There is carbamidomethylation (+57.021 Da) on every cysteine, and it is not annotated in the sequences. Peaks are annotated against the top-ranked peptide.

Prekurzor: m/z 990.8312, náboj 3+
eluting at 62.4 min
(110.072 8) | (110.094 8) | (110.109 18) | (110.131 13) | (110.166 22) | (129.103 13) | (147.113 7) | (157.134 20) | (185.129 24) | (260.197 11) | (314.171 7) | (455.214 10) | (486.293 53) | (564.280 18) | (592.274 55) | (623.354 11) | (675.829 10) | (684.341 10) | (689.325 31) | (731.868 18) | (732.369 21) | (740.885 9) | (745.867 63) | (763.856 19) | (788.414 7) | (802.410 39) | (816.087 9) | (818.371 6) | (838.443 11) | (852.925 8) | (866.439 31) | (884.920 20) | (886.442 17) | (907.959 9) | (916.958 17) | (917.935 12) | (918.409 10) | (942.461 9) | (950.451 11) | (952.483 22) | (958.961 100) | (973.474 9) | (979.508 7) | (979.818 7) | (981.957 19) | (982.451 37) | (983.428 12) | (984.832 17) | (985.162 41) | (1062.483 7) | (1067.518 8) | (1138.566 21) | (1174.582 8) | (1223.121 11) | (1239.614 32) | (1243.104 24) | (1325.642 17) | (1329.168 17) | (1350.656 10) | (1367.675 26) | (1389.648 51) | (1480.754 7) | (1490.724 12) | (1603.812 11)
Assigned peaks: 147.11 = y_1 | 260.20 = y_2 | 486.29 = y_4 | 623.35 = y_5 | 838.44 = y_7 | 952.48 = y_8 | 1138.57 = y_9 | 1239.61 = y_10 | 1367.68 = y_11 | 684.34 = y_11(2+) | 1480.75 = y_12 | 740.89 = y_12(2+) | 1223.12 = y_21(2+) | 1329.17 = y_23(2+) | 886.44 = y_23(3+) | 185.13 = b_2 | 314.17 = b_3 | 689.33 = b_13(2+) | 1490.72 = b_14 | 745.87 = b_14(2+) | 1603.81 = b_15 | 802.41 = b_15(2+) | 866.44 = b_16(2+) | 916.96 = b_17(2+) | 1243.10 = b_22(2+) | 129.10 = y_1-18 | 1350.66 = y_11-17 | 675.83 = y_11-17(2+) | 732.37 = y_12-17(2+) | 788.41 = y_13-18(2+) | 907.96 = b_17-18(2+) | 157.13 = a_2 | 984.83 = precursor-18(3+) | 985.16 = precursor-17(3+) | 455.21 = internal LEPD | 110.07 = immonium H
Best match: ALEPDHRVESEGGLIQTWNSQHPELK - near certain, 99%
Formula: C129H200N38O43 | Mass error: +2.9 ppm | Intensity explained: 56% | Bonds covered: 14 of 25 | Observed mass: 2969.472 Da | Residues the ladder does not order: A1-L2, P4-D5, H6-G13, S20-Q21, P23-E24

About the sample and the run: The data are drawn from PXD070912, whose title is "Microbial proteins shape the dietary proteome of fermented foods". Sample conditions: material: tempeh; extract: SDS lysate, S-Trap tryptic peptides. Digestion enzyme: trypsin. The peptide ions were fragmented by HCD; the mass spectrometer was Orbitrap Exploris 480.